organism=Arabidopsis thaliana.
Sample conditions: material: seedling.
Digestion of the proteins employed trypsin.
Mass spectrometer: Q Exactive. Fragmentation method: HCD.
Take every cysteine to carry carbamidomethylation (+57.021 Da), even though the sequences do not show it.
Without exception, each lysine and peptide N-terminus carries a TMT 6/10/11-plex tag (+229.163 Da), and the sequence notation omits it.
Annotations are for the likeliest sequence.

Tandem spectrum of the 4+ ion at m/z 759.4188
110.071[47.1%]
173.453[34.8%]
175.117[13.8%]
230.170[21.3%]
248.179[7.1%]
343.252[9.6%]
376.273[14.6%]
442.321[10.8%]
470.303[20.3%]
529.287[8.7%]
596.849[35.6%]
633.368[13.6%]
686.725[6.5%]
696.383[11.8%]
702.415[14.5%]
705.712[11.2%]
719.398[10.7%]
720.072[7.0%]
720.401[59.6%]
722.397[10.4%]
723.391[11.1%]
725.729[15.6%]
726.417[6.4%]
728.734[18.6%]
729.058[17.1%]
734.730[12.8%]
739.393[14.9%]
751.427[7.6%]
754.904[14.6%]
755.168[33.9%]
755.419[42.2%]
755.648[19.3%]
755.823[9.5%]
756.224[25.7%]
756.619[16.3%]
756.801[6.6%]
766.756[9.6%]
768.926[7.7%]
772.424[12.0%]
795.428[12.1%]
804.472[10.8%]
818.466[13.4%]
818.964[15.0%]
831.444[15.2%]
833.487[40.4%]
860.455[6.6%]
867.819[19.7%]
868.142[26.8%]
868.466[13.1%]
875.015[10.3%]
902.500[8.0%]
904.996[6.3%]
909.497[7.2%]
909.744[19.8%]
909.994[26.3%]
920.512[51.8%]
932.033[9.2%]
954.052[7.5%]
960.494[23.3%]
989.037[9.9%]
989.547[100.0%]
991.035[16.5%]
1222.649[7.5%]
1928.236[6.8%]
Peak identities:
y1 175.117
y4 470.303
y5 633.368
y6 720.401
y7 833.487
y8 920.512
y9 2+ 529.287
b1 343.252
b2 442.321
b4 702.415
b5 831.444
b6 960.494
b11 2+ 768.926
b12 2+ 818.466
b13 2+ 875.015
b15 2+ 932.033
b16 2+ 989.547
b17 3+ 705.712
b18 3+ 734.730
b19 3+ 772.424
y8-H2O 902.500
y22-H2O 2+ 1222.649
p-H2O 4+ 754.904
p-NH3 4+ 755.168
immonium H 110.071
intact tag 230.170
p-NH3 4+ M+1 755.419
b12 2+ M+1 818.964
Top hit: LVMEEEPLRPLVIGGDHSISYPVVR 65%; or LVMEEEPLRPLVLGGDHSISYPVVR 35%
The sequence fits with Ile and with Leu.
Observed mass: 3033.646 Da